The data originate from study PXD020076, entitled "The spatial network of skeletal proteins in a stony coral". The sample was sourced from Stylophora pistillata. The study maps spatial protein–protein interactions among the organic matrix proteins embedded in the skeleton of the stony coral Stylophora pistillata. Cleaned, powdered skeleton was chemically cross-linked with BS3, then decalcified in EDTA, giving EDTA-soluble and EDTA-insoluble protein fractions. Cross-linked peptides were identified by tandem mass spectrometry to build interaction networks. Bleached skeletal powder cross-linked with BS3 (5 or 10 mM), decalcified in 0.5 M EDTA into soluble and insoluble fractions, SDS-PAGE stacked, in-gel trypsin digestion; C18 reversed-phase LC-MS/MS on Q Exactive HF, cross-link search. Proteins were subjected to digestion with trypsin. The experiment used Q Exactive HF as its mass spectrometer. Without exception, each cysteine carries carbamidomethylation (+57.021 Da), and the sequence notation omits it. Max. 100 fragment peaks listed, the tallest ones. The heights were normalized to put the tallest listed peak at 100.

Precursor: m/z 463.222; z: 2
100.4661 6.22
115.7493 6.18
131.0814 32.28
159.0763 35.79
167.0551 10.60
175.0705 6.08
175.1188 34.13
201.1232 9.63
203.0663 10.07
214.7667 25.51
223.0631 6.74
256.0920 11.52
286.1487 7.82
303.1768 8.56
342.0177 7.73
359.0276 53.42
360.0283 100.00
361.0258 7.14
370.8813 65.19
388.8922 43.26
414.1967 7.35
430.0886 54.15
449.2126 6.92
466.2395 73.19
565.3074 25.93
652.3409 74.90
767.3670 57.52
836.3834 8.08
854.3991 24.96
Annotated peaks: y1 +R = 175.12, y2 +Q = 303.18, y3 +Y = 466.24, y4 +V = 565.31, y5 +S = 652.34, y6 +D = 767.37, y7 +S = 854.40, b2 +AS = 159.08, y2-NH3 = 286.15, y3-NH3 = 449.21, y7-H2O = 836.38, b3-H2O = 256.09, a2 = 131.08, int(SD-CO) = 175.07, int(SD) = 203.07
Best match: ASDSVYQR
Estimated confidence: 99%
Share of listed intensity explained: 51%; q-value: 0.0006; Protein: Zona pellucida sperm-binding protein 2 (ZP2, A0A2B4RGS2); Protein positions: 238-245; Measured neutral mass: 924.429 Da